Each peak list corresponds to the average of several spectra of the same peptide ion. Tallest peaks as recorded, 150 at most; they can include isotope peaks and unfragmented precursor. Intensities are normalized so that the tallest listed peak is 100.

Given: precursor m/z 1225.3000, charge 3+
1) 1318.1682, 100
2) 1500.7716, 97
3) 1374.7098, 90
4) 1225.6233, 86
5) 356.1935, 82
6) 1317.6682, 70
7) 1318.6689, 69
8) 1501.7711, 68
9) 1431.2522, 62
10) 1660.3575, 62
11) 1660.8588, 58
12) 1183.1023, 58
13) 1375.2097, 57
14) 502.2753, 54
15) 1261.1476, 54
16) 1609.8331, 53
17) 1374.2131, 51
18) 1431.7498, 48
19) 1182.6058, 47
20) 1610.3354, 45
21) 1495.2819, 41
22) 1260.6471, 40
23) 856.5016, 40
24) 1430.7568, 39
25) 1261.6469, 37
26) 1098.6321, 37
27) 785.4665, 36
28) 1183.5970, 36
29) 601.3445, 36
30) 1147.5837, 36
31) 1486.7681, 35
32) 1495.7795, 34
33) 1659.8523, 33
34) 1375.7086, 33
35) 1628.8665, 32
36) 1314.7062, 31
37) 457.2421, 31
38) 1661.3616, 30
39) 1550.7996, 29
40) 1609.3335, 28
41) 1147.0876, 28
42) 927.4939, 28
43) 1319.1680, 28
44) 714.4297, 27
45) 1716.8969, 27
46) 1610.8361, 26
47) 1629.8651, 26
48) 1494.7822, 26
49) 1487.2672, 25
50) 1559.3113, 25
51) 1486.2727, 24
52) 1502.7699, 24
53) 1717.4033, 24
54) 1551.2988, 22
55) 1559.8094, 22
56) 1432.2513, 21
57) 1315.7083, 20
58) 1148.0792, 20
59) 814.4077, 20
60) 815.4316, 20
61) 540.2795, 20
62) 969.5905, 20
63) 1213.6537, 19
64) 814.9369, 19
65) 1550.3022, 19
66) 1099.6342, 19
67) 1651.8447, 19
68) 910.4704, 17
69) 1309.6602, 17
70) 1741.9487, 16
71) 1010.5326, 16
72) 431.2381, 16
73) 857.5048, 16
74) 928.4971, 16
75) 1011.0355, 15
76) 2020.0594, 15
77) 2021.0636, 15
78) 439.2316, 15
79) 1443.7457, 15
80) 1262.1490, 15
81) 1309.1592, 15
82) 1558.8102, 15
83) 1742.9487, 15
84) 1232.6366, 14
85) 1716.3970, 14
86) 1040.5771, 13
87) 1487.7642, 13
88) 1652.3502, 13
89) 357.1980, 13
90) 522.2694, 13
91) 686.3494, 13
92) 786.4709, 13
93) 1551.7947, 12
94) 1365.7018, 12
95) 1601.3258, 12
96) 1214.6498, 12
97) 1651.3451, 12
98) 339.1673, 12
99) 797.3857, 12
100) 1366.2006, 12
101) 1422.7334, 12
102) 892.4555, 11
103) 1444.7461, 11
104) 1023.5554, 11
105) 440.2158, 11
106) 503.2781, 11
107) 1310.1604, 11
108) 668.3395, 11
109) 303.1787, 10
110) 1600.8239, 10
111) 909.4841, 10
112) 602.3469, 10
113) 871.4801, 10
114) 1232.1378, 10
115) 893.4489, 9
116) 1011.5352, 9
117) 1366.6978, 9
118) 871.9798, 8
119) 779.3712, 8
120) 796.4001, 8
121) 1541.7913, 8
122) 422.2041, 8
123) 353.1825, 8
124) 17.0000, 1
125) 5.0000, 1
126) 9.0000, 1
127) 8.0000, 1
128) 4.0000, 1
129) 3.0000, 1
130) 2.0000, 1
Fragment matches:
303.1787	y2 +QR
431.2381	y3 +Q
502.2753	y4 +A
601.3445	y5 +V
714.4297	y6 +L
785.4665	y7 +A
856.5016	y8 +A
969.5905	y9 +L
1098.6321	y10 +E
1213.6537	y11 +D
1314.7062	y12 +T
1443.7457	y13 +E
1500.7716	y14 +G
1628.8665	y15 +K
814.9369	y15++
1741.9487	y16 +L
871.4801	y16++
2020.0594	y18 +FM
1010.5326	y18++
1147.0876	y21++ +GTD
1182.6058	y22++ +A
1232.1378	y23++ +V
1260.6471	y24++ +G
1317.6682	y25++ +N
1374.2131	y26++ +I
1430.7568	y27++ +L
1494.7822	y28++ +Q
1558.8102	y29++ +Q
1609.3335	y30++ +T
1659.8523	y31++ +T
1716.3970	y32++ +L
356.1935	b3 +NQL
457.2421	b4 +T
686.3494	b6 +TQ
814.4077	b7 +Q
927.4939	b8 +L
1040.5771	b9 +I
1309.1592	y25-NH3++
1365.7018	y26-NH3++
1486.2727	y28-NH3++
1550.3022	y29-NH3++
1600.8239	y30-NH3++
1651.3451	y31-NH3++
339.1673	b3-NH3
439.2316	b4-H2O
440.2158	b4-NH3
540.2795	b5-H2O
668.3395	b6-H2O
796.4001	b7-H2O
797.3857	b7-NH3
909.4841	b8-H2O
910.4704	b8-NH3
1023.5554	b9-NH3
357.1980	b3 isotope
503.2781	y4 isotope
602.3469	y5 isotope
786.4709	y7 isotope
815.4316	y15++ isotope
857.5048	y8 isotope
871.9798	y16++ isotope
928.4971	b8 isotope
1011.0355	y18++ isotope
1011.5352	y18++ 2nd isotope
1099.6342	y10 isotope
1147.5837	y21++ isotope
1148.0792	y21++ 2nd isotope
1183.1023	y22++ isotope
1183.5970	y22++ 2nd isotope
1214.6498	y11 isotope
1232.6366	y23++ isotope
1261.1476	y24++ isotope
1261.6469	y24++ 2nd isotope
1262.1490	y24++ 3rd isotope
1309.6602	y25-NH3++ isotope
1310.1604	y25-NH3++ 2nd isotope
1315.7083	y12 isotope
1318.1682	y25++ isotope
1318.6689	y25++ 2nd isotope
1319.1680	y25++ 3rd isotope
1366.2006	y26-NH3++ isotope
1366.6978	y26-NH3++ 2nd isotope
1374.7098	y26++ isotope
1375.2097	y26++ 2nd isotope
1375.7086	y26++ 3rd isotope
1431.2522	y27++ isotope
1431.7498	y27++ 2nd isotope
1432.2513	y27++ 3rd isotope
1444.7461	y13 isotope
1486.7681	y28-NH3++ isotope
1487.2672	y28-NH3++ 2nd isotope
1487.7642	y28-NH3++ 3rd isotope
1495.2819	y28++ isotope
1495.7795	y28++ 2nd isotope
1501.7711	y14 isotope
1502.7699	y14 2nd isotope
1550.7996	y29-NH3++ isotope
1551.2988	y29-NH3++ 2nd isotope
1551.7947	y29-NH3++ 3rd isotope
1559.3113	y29++ isotope
1559.8094	y29++ 2nd isotope
1601.3258	y30-NH3++ isotope
1609.8331	y30++ isotope
1610.3354	y30++ 2nd isotope
1610.8361	y30++ 3rd isotope
1629.8651	y15 isotope
1651.8447	y31-NH3++ isotope
1652.3502	y31-NH3++ 2nd isotope
1660.3575	y31++ isotope
1660.8588	y31++ 2nd isotope
1661.3616	y31++ 3rd isotope
1716.8969	y32++ isotope
1717.4033	y32++ 2nd isotope
1742.9487	y16 isotope
2021.0636	y18 isotope
Suggested sequence: NQLTTQQLINGVAGTDFMLKGETDELAALVAQQR
Reliability: very high, 99%
Modifications: none
Molecular formula: C157H261N45O54S
Theoretical neutral mass: 3672.8781 Da
Matched intensity: 95%
Bonds covered: 28 of 33
Residues the ladder does not order: N1-Q2, G14-D16, F17-M18, Q33-R34

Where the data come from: The sample analysed here came from Escherichia coli. Fragmentation type: HCD.